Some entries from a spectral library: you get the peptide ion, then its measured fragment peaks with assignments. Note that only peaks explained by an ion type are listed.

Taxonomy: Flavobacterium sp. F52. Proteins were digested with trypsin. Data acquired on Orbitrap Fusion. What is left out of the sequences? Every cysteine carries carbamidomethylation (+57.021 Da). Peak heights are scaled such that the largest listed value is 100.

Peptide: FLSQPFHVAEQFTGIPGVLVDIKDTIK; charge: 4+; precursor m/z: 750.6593
1297.77=16% y12
1200.71=4% y11
1156.57=2% b10
1044.63=14% y9
931.54=18% y8
914.16=11% y25^3 iso1
913.82=5% y25^3
859.00=7% y16^2 iso1
858.50=4% y16^2
842.46=8% b23^3 iso1
842.13=3% b23^3
832.47=20% y7
795.89=6% b14^2 iso1
795.39=4% b14^2
786.38=4% b14-H2O^2
784.96=9% y15^2
734.44=9% y14^2
717.45=9% y6
716.85=3% b12^2 iso1
716.35=2% b12^2
681.34=5% int. PFHVAE
649.39=100% y12^2
642.82=9% b11^2
640.38=4% y12-H2O^2
604.36=5% y5
581.33=3% int. PGVLVD
578.80=2% b10^2
572.35=3% y10^2
522.82=4% y9^2
476.27=3% y4
476.25=3% b4
460.22=3% int. SQPF
458.24=6% b4-H2O
367.23=4% int. IPGV
348.19=3% b3
261.16=8% b2
233.17=11% a2
ID confidence: high